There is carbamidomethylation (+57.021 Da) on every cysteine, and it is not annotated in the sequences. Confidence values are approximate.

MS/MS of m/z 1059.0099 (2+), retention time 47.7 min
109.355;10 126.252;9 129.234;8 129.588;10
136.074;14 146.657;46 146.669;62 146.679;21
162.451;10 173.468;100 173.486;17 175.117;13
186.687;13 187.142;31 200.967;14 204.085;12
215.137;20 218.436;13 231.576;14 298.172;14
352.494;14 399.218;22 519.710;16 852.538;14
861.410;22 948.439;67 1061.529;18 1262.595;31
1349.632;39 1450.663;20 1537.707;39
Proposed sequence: TITTYSTSGGSISGGGGSSGGGIR (probable)
Calculated mass: 2116.0033 Da
Error: +0.9 ppm
Bonds covered: 9 of 23
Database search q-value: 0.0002
Precursor neutral mass: 2116.005 Da
Residues whose order the peaks leave open: T1-I2, T3-Y5, G9-S11, G14-I23
Assignments:
136.074  Imm-Y
175.117  y1+
187.142  a2+
215.137  b2+
298.172  b3-H2O+
399.218  b4-H2O+
861.410  y11+
948.439  y12+
1061.529  y13+
1262.595  y16+
1349.632  y17+
1450.663  y18+
1537.707  y19+

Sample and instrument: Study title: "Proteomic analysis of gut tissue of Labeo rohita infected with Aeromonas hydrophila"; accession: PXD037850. Organism(s): Labeo rohita. Sample details: material: intestine tissue; treatment: vehicle (PBS injection); time: 48 hours post infection. Proteins were cut into peptides with trypsin. Fragmentation by HCD; spectra measured on Orbitrap Fusion.